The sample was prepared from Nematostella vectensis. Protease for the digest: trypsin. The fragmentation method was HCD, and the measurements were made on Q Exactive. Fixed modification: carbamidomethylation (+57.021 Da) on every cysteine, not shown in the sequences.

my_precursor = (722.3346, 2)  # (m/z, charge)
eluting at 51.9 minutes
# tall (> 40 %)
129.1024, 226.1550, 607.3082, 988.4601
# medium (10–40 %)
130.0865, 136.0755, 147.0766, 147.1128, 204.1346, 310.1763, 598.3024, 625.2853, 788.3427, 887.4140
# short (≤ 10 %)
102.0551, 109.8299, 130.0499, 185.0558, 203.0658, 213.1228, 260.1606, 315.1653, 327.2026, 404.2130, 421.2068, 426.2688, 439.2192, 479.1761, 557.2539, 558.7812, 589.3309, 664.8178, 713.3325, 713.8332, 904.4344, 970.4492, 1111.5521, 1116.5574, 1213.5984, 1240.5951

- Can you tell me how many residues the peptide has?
  Its length is 12 residues.

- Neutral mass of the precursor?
  1442.655 Da. Working: subtract the proton mass 1.00728 from the m/z, then multiply by 2.

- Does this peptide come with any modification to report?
  No, none.

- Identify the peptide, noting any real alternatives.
  DDPKTVYGEEYK (99%)

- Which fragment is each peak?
  y1 +K	147.1128
y2 +Y	310.1763
y3 +E	439.2192
y5 +GE	625.2853
y6 +Y	788.3427
y7 +V	887.4140
y8 +T	988.4601
y9 +K	1116.5574
y9++	558.7812
y10 +P	1213.5984
y10++	607.3082
y11++ +D	664.8178
b5	557.2539
y1-H2O	129.1024
y1-NH3	130.0865
y3-H2O	421.2068
y8-H2O	970.4492
y10-H2O++	598.3024
a2	203.0658
p-H2O++	713.3325
internal-PK	226.1550
internal-PKT	327.2026
internal-PKTV	426.2688
internal-YGEE	479.1761
internal-PKTVY	589.3309
Imm-E	102.0551
Imm-Y	136.0755
p-H2O++ isotope	713.8332

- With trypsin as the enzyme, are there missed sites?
  n = 1; after K4.

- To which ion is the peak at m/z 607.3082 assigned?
  The identity of the m/z 607.3082 peak is y10++: the last 10 residues (PKTVYGEEYK), charge 2+.